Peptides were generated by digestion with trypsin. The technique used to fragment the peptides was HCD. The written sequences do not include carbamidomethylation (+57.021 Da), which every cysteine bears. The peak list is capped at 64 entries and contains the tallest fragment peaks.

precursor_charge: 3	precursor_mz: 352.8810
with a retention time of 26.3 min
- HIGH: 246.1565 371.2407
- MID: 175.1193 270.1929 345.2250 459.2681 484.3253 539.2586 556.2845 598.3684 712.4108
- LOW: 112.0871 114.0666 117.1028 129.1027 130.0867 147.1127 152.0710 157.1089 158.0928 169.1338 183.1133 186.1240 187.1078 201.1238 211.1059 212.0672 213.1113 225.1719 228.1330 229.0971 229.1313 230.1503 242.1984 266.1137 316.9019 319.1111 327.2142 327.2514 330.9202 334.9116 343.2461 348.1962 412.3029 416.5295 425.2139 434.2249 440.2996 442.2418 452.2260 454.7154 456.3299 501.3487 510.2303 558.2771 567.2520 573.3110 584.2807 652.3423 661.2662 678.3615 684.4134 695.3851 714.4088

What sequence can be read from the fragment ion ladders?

Taking the precursor at m/z 352.8810 with its charge of 3+, we get a neutral mass of 1055.621 Da.

y series, C-terminal end first, starting from the mass of water plus a proton (19.018):
y1 175.1193: +156.1015 = R
y2 246.1565: +71.0372 = A
y3 345.2250: +99.0685 = V
y4 459.2681: +114.0431 = N
y5 573.3110: +114.0429 = N
From the last y ion to the whole peptide (MH+): 483.32 = residues not identified by this step

b-ion series, N-terminus onward, starting at 1.007 (a proton):
b2 270.1929: +269.1856 = a gap, perhaps L/I + R
b3 371.2407: +101.0478 = T
b4 484.3253: +113.0846 = L/I
b5 598.3684: +114.0431 = N
b6 712.4108: +114.0424 = N
The last b ion falls 326.21 short of MH+ minus water, which corresponds to residues not identified by this step

These steps get as far as <269.1856>TLNNVAR, leaving the gaps open. Mass does not tell L from I, so L stands for either.

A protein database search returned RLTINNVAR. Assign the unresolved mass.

269.1856: RL, 269.185 by calculation
The whole peptide comes to 1055.620 Da, against 1055.621 measured.

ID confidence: 99%
Peak assignments:
y2: 246.16
b3: 371.24
b6: 712.41
b2: 270.19
y4: 459.27
b4: 484.33
b5: 598.37
y3: 345.23
y1: 175.12
y5-NH3: 556.28
y5: 573.31
a4: 456.33
b6-NH3: 695.39
y3-H2O: 327.21
y4-NH3: 442.24
y2-NH3: 229.13
internal-IN: 228.13
a3: 343.25
y1-NH3: 158.09
b3(2+): 186.12
a6: 684.41
a2: 242.20
y1-H2O: 157.11
b6-NH3(2+): 348.20
imm(R-NH3): 112.09